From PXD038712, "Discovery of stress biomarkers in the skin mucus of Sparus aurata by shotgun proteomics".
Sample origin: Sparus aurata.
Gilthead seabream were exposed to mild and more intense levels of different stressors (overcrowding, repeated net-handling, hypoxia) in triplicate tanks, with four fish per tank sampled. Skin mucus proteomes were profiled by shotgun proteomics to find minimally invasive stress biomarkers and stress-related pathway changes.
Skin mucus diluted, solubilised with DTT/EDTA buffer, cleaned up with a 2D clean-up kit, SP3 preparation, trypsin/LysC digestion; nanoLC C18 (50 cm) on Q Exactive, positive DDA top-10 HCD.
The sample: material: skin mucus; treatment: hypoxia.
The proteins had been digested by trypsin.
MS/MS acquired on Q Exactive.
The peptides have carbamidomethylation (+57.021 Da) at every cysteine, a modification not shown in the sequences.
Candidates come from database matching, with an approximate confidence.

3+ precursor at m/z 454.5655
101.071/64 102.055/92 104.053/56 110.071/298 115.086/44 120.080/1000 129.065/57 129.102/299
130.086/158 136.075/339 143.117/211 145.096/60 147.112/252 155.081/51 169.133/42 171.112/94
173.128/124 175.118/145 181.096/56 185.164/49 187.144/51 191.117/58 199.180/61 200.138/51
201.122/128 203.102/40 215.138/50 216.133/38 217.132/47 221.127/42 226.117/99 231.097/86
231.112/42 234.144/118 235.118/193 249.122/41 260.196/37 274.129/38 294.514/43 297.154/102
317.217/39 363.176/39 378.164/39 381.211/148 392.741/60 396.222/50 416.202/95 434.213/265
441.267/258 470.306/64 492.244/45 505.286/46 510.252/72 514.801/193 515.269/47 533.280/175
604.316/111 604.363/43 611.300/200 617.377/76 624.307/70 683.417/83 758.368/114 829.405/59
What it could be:
1) HPGAAVAFTEFSK | 0.99
Modifications: none; Elemental formula: C63H92N16O18; Precursor mass error: -2.1 ppm; Bond coverage: 10 of 12; Protein match: High mobility group protein B2 (HMGB2, A0A671UQI4); Protein positions: 30-42; Neutral mass: 1360.675 Da
Ions assigned: GA-CO internal (101.071); imm E (102.055); imm H (110.071); imm F (120.080); GA internal (129.065); y1-H2O (129.102); y1-NH3 (130.086); AV-CO internal (143.117); y1 (147.112); PG internal (155.081); AV internal (171.112); TE-CO internal (203.102); y2-H2O (216.133); FT-CO internal (221.127); PGA internal (226.117); TE internal (231.097); FT-H2O internal (231.112); y2 (234.144); b2 (235.118); FT internal (249.122); b3-H2O (274.129); PGAA internal (297.154); b4 (363.176); FTE internal (378.164); y3 (381.211); PGAAV internal (396.222); b5-H2O (416.202); b5 (434.213); y4-H2O (492.244); a6 (505.286); y4 (510.252); b6-H2O (515.269); b6 (533.280); b7 (604.316); y5 (611.300); y6 (758.368); y7 (829.405)